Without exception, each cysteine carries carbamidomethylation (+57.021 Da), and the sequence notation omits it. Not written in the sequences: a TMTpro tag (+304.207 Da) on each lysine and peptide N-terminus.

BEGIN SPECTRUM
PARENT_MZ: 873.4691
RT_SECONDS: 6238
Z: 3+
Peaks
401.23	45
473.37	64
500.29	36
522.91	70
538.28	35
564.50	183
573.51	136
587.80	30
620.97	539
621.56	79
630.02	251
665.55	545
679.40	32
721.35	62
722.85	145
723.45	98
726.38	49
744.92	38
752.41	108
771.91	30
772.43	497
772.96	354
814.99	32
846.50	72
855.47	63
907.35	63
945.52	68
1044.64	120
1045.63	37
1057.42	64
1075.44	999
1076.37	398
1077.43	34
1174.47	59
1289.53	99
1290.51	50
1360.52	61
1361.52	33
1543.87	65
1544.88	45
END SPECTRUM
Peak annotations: 721.35 (y7), 907.35 (y9 +GE), 1075.44 (y11 +PA), 538.28 (y11²⁺), 1174.47 (y12 +V), 587.80 (y12²⁺), 1289.53 (y13 +D), 1360.52 (y14 +A), 846.50 (b5), 945.52 (b6 +V), 573.51 (b8²⁺ +VT), 630.02 (b9²⁺ +L), 665.55 (b10²⁺ +A), 722.85 (b11²⁺ +D), 1543.87 (b12 +V), 772.43 (b12²⁺), 1057.42 (y11-H2O), 564.50 (b8-H2O²⁺), 1044.64 (b7 or y21²⁺), 1076.37 (y11+i), 1290.51 (y13+i), 1361.52 (y14+i), 1544.88 (b12+i)
Call: LLDTVVVTLADVPAGESDDGTAR
Estimated confidence: fairly confident
Alternative assignments: -
Modified residues: only the fixed ones; Elemental formula: C106[13C]7H189N27[15N]2O41; Theoretical neutral mass: 2617.3771 Da; Backbone bonds with an ion: 9 of 22; From protein: Lipoprotein (KY5_4182c, A0A291QBM2); Protein positions: 112-134; Observed mass: 2617.385 Da

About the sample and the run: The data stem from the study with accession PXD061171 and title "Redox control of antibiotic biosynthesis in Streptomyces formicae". Material from Streptomyces formicae was analysed. Experimental condition: material: whole-cell biomass; medium: SFM agar; time: 5 days growth. Digestion enzyme: trypsin. Instrument used: Orbitrap Eclipse. Fragmentation used: CID. Fragment m/z values are accurate only to about 0.5.